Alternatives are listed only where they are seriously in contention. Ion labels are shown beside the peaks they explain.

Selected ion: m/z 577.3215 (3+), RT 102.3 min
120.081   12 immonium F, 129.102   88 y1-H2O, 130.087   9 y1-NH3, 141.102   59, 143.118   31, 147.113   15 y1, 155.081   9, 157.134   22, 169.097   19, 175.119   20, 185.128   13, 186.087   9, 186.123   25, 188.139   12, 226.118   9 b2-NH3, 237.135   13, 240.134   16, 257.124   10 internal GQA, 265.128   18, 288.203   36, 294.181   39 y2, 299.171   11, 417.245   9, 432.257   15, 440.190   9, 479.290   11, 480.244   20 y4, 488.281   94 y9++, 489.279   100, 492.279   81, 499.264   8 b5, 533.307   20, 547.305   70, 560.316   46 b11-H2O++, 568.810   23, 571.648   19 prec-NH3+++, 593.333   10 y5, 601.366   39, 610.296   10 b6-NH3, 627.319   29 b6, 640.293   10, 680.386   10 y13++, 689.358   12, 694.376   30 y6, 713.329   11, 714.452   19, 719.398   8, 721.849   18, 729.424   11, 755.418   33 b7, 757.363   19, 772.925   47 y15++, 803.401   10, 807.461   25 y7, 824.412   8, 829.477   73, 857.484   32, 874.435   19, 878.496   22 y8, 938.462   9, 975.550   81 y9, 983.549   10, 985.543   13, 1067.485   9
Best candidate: K[+57.0215]GQAGQKPALTIGEFK, probability 0.50; else [+57.0215]-KGQAGQKPALTIGEFK, probability 0.25
Precursor neutral mass: 1728.943 Da

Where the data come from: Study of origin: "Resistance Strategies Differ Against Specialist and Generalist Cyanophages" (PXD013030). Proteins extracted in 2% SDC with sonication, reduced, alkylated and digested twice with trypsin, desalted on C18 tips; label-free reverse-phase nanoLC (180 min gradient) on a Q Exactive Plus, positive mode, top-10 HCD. Protease for the digest: trypsin. Fragmented by HCD.